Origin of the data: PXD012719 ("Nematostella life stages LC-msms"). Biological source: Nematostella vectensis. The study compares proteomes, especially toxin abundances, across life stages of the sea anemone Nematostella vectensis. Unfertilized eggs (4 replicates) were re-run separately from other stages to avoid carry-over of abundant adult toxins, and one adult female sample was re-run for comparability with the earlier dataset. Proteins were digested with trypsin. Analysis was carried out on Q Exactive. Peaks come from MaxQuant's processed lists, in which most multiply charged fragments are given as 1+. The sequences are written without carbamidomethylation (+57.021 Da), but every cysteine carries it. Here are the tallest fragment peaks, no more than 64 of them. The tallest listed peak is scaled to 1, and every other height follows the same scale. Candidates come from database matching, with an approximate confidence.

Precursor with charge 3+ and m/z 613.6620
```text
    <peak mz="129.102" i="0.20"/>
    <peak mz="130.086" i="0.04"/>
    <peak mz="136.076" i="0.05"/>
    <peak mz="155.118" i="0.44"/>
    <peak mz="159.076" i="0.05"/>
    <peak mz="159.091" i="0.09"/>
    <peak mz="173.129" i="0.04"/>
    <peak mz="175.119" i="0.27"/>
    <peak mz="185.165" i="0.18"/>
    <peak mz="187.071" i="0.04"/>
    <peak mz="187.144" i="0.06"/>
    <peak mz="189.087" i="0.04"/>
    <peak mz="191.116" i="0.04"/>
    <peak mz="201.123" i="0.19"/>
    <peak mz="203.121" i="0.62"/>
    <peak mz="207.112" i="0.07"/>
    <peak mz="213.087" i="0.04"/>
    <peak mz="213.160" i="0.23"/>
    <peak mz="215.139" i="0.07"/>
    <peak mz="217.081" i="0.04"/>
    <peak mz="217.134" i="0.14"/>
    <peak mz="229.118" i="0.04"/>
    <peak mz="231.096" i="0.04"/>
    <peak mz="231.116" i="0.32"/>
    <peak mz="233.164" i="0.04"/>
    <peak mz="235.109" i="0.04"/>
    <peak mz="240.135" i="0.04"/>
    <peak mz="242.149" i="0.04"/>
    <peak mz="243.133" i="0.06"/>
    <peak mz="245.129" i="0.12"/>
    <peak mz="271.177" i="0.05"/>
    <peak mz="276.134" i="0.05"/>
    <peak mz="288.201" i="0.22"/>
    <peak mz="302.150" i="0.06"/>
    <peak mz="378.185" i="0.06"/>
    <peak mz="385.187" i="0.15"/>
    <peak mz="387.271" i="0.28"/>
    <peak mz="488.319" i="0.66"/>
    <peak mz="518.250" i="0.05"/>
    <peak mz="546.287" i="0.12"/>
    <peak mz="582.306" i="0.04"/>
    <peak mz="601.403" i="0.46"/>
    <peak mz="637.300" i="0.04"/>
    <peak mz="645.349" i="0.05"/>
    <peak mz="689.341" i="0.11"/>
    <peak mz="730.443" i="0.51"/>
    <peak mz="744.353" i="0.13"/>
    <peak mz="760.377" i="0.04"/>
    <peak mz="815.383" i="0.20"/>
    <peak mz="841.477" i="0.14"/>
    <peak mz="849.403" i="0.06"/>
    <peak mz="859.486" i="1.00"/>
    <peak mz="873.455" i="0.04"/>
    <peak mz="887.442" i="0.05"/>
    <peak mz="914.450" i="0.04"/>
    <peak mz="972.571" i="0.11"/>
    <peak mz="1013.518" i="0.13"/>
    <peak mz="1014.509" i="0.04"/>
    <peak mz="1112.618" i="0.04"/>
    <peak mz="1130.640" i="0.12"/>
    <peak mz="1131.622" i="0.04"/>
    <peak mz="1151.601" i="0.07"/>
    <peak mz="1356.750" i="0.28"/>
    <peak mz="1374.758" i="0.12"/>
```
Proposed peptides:
  VMFSPFGTIEELTVLR [almost certain]
Modified residues: none
Formula: C85H135N19O24S
Theoretical neutral mass: 1837.9648 Da
Matched intensity: 71%
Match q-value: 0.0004
Precursor neutral mass: 1837.964 Da
Peak labels: 175.119 [y1]; 288.201 [y2]; 387.271 [y3]; 488.319 [y4]; 601.403 [y5]; 730.443 [y6]; 859.486 [y7]; 972.571 [y8]; 1130.640 [y10]; 1374.758 [y12]; 231.116 [b2]; 378.185 [b3]; 271.177 [y2-NH3]; 841.477 [y7-H2O]; 1356.750 [y12-H2O]; 849.403 [b8-H2O]; 203.121 [a2]; 159.076 [int GT]; 173.129 [int TV-CO]; 185.165 [int VL-CO]; 187.144 [int TI-CO]; 201.123 [int TV]; 207.112 [int FS-CO]; 213.160 [int VL]; 215.139 [int TI]; 217.134 [int PF-CO]; 235.109 [int FS]; 243.133 [int IE]; 245.129 [int PF]; 302.150 [int PFG]